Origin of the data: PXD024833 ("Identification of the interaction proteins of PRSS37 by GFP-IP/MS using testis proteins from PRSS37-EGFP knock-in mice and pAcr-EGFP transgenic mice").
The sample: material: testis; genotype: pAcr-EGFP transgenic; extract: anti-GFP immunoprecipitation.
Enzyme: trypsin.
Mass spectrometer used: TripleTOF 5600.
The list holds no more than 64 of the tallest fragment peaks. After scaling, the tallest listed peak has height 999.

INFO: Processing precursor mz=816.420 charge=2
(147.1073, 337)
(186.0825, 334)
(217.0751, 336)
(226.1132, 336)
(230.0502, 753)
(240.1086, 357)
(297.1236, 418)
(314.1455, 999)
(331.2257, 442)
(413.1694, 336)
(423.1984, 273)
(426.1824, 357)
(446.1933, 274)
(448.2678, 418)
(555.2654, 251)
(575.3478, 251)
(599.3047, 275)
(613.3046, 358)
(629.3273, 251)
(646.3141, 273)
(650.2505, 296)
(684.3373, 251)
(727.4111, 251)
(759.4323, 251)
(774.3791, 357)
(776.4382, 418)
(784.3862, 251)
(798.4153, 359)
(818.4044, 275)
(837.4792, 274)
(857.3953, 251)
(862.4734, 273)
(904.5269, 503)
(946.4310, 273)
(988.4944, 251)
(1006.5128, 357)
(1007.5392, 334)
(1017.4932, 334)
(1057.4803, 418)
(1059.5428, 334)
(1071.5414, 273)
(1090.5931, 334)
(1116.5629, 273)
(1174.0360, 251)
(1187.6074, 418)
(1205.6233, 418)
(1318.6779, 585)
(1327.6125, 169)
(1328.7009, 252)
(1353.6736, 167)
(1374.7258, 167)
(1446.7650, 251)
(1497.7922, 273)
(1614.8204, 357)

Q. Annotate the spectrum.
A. 575.3478 -> y5; 776.4382 -> y7; 904.5269 -> y8; 1090.5931 -> y10; 1205.6233 -> y11; 1318.6779 -> y12; 1446.7650 -> y13; 314.1455 -> b3; 613.3046 -> b6; 1057.4803 -> b10; 1187.6074 -> y11-H2O; 297.1236 -> b3-NH3

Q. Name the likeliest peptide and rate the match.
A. NAQLDADKSNIMALK (99%)

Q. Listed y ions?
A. y5, y7, y8, y10, y11, y12 and y13.